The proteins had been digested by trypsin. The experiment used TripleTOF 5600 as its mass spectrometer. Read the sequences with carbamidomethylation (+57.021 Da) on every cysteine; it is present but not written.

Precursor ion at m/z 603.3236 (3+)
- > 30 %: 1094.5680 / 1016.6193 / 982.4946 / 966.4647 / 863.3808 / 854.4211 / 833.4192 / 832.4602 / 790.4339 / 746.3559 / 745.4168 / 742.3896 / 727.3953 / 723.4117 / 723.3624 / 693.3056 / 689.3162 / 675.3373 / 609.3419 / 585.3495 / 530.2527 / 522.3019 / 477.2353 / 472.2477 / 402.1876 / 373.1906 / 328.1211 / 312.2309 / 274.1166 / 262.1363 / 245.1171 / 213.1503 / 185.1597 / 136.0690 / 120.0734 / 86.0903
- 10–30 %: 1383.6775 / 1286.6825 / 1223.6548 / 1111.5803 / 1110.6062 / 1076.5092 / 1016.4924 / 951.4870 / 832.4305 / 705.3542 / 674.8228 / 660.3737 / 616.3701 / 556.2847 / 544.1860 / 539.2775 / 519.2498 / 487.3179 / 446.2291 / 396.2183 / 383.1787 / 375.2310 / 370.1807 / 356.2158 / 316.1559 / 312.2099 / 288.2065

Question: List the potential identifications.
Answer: VLVLCLQQMNSFLSR
Certainty: 0.99

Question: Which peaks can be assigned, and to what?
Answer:
  312.2309 b3+
  375.2310 y3+
  402.1876 internal CLQ
  522.3019 y4+
  585.3495 b5+
  609.3419 y5+
  705.3542 y6-H2O+
  854.4211 y7+
  982.4946 y8+
  1223.6548 y10+
  1286.6825 b11+
  1383.6775 y11+

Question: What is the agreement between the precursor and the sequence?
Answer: Calculation gives m/z 603.3234, hence an error of +0.3 ppm.

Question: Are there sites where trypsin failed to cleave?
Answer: No missed cleavages.